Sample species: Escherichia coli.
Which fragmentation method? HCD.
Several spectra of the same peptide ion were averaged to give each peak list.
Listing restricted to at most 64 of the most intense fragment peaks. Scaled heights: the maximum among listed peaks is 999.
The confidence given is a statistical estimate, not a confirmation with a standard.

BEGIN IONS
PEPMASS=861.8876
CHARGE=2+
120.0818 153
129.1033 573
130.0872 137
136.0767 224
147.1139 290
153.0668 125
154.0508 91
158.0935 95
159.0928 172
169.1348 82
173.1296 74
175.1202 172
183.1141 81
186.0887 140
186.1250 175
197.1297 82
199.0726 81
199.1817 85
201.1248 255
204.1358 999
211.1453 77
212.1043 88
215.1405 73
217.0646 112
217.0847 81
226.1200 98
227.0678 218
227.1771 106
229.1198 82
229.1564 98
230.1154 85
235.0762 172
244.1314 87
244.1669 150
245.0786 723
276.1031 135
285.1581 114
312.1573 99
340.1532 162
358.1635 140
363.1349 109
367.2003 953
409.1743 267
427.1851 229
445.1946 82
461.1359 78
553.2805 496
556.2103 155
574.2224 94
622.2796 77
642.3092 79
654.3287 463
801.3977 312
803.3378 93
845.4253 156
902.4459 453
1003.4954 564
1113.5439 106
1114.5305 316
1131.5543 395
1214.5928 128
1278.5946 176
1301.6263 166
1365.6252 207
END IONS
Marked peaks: y1 at 147.1139; y2 at 204.1358; y3 at 367.2003; y4 at 553.2805; y5 at 654.3287; y6 at 801.3977; y7 at 902.4459; y8 at 1003.4954; y9 at 1131.5543; y10 at 1278.5946; y11 at 1365.6252; b2 at 245.0786; b3 at 358.1635; b4 at 445.1946; y1-H2O at 129.1033; y1-NH3 at 130.0872; y2-H2O at 186.1250; y9-H2O at 1113.5439; y9-NH3 at 1114.5305; y10-CH4SO at 1214.5928; y11-CH4SO at 1301.6263; b2-H2O at 227.0678; b3-H2O at 340.1532; b4-H2O at 427.1851; b5-H2O at 574.2224; a2 at 217.0847; internal LS-CO at 173.1296; internal LS-H2O at 183.1141; internal LS at 201.1248; internal QT-H2O at 212.1043; internal SM[Oxidation]-H2O at 217.0646; internal DL at 229.1198; internal QT at 230.1154; internal SM[Oxidation] at 235.0762; internal M[Oxidation]Q at 276.1031; internal SM[Oxidation]Q at 363.1349; F immonium at 120.0818; Y immonium at 136.0767; W immonium at 159.0928
ID: EDLSM[Oxidation]QTTFTWYGK - almost certain, 99%
Monoisotopic mass: 1721.7607 Da | Share of listed intensity explained: 79% | Organism: Escherichia coli